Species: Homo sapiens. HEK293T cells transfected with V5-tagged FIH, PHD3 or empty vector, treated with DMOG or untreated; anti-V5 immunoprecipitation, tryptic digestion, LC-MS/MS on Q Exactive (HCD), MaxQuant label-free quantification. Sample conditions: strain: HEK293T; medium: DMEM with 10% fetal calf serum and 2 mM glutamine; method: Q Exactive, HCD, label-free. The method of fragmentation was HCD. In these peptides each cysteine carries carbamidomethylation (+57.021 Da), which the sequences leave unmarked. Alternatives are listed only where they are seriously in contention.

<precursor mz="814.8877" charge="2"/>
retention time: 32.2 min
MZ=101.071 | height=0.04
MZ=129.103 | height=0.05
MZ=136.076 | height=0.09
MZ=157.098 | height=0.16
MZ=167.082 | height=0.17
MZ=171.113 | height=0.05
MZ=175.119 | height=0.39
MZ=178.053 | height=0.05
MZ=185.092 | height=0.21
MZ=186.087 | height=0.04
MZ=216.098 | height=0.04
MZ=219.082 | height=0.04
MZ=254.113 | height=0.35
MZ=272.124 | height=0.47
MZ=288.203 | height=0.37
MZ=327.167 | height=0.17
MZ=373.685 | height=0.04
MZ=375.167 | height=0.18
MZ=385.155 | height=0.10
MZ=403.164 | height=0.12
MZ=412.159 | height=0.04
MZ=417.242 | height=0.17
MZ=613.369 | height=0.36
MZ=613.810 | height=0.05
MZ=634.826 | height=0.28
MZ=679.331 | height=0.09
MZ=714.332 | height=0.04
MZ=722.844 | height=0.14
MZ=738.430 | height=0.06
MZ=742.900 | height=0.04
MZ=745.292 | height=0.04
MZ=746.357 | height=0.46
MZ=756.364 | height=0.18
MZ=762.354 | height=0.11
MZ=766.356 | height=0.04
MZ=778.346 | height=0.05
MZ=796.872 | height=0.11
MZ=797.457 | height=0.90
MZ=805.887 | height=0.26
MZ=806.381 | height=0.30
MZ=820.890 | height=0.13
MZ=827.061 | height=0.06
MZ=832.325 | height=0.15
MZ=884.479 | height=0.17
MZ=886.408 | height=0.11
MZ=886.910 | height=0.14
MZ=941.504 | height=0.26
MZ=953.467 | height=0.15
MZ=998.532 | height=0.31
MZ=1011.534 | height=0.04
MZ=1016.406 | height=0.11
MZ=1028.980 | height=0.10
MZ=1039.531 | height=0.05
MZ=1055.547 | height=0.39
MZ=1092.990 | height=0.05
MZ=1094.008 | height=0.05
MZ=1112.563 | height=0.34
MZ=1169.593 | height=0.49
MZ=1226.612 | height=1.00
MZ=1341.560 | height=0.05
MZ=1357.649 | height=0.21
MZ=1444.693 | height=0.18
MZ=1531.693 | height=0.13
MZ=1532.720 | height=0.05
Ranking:
1) PSSMGGGGGGSPSPVELR, 0.99
Mods: none; Elemental formula: C66H109N21O25S; Monoisotopic mass: 1627.7624 Da; Error: -1.0 ppm; From protein: Histone deacetylase 5 (HDAC5, Q9UQL6); Neutral mass: 1627.761 Da
Marked peaks:
1226.612  y14
797.457  y7
1169.593  y13
272.124  b3
1055.547  y11
175.119  y1
288.203  y2
613.369  y5
254.113  b3-H2O
1112.563  y12
998.532  y10
806.381  p-NH3++
941.504  y9
805.887  p-H2O++
185.092  b2
1357.649  y15
1444.693  y16
375.167  a4
417.242  y3
167.082  b2-H2O
884.479  y8
157.098  a2
832.325  b11
722.844  y16++
403.164  b4
1016.406  b13
385.155  b4-H2O
679.331  y15++
613.810  y14++
1341.560  b16
714.332  y16-NH3++
219.082  SM internal
745.292  b10
766.356  y17++